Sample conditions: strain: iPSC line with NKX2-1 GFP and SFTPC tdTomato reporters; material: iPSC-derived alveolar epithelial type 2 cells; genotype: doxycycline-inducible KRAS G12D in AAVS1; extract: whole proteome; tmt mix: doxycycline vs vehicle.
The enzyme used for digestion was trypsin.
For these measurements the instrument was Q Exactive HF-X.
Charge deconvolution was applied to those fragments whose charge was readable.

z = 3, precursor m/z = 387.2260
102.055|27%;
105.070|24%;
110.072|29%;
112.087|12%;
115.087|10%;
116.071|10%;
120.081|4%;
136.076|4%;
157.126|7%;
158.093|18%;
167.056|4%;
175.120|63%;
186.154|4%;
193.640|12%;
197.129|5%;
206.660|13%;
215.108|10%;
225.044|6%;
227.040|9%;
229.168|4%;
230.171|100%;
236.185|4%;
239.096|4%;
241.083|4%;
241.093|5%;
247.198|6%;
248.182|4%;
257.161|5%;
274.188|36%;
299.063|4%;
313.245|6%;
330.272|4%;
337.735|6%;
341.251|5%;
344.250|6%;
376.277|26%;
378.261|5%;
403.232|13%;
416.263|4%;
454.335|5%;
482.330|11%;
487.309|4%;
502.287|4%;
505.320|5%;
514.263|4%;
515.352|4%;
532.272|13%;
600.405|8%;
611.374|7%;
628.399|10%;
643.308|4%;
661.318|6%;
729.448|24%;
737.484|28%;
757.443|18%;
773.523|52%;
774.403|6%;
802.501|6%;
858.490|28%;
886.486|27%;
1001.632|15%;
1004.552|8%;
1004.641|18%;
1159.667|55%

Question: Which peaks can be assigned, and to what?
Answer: {"102.055": "E immonium", "112.087": "R-NH3 immonium", "158.093": "y1-NH3", "175.120": "y1", "193.640": "b1++", "230.171": "whole tag", "257.161": "y2-NH3", "274.188": "y2", "403.232": "y3", "482.330": "b2-NH3", "514.263": "y4-H2O", "532.272": "y4", "600.405": "a3", "611.374": "b3-NH3", "628.399": "b3", "643.308": "y5-H2O", "661.318": "y5", "729.448": "a4", "757.443": "b4", "774.403": "y6", "858.490": "a5", "886.486": "b5", "1159.667": "prec"}

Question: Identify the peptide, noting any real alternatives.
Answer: [TMT6plex]-RLEEEVR
Estimated confidence: 99%

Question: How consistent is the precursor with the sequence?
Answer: Theoretical m/z 387.2259; mass error +0.2 ppm.

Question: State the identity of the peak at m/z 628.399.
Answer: m/z 628.399 is identified as b3, representing the first 3 residues (RLE), charge 1+.